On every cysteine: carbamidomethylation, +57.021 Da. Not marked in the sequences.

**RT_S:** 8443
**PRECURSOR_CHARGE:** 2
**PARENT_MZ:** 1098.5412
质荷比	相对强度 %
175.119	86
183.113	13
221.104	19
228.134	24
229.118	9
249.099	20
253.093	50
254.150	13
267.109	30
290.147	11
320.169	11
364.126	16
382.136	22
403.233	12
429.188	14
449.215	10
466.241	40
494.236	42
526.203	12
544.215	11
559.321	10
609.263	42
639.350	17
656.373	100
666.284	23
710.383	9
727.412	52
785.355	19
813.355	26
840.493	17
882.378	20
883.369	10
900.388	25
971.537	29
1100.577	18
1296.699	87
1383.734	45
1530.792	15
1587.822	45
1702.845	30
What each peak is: 175.12 = y1 +R, 290.15 = y2 +D, 403.23 = y3 +I, 559.32 = y5 +GV, 656.37 = y6 +P, 727.41 = y7 +A, 840.49 = y8 +I, 971.54 = y9 +M, 1100.58 = y10 +E, 1296.70 = y12 +PV, 1383.73 = y13 +S, 1530.79 = y14 +F, 1587.82 = y15 +G, 1702.85 = y16 +D, 228.13 = b3 +GAV, 494.24 = b5 +EH, 609.26 = b6 +D, 666.28 = b7 +G, 813.36 = b8 +F, 900.39 = b9 +S, 639.35 = y6-NH3, 710.38 = y7-NH3, 882.38 = b9-H2O, 466.24 = a5, 785.36 = a8, 229.12 = int VE, 249.10 = int EH-H2O, 253.09 = int HD, 254.15 = int PGV, 267.11 = int EH, 364.13 = int EHD-H2O, 382.14 = int EHD
Leading candidate: GAVEHDGFSPVEMIAPGVIDR - 0.99
Modified residues: none
Elemental formula: C96H150N26O31S
Precursor mass error: -0.1 ppm
Intensity explained: 91%
Cleavages seen: 15 of 20
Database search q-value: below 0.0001
Taxon: Proteus mirabilis
Order not shown by the fragments: G1-V3, E4-H5, P10-V11, G17-V18

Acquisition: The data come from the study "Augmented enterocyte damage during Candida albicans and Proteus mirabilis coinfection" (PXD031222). The study's record names Candida albicans and Proteus mirabilis HI4320. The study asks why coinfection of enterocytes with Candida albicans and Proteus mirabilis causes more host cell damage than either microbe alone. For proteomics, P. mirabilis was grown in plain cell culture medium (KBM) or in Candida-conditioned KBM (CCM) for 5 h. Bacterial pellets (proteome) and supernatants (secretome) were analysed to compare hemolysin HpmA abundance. Recorded for this sample: strain: HI4320; medium: KBM cell culture medium; treatment: none (unconditioned medium); time: 5 h. Digest: trypsin. Analysis was carried out on Q Exactive HF.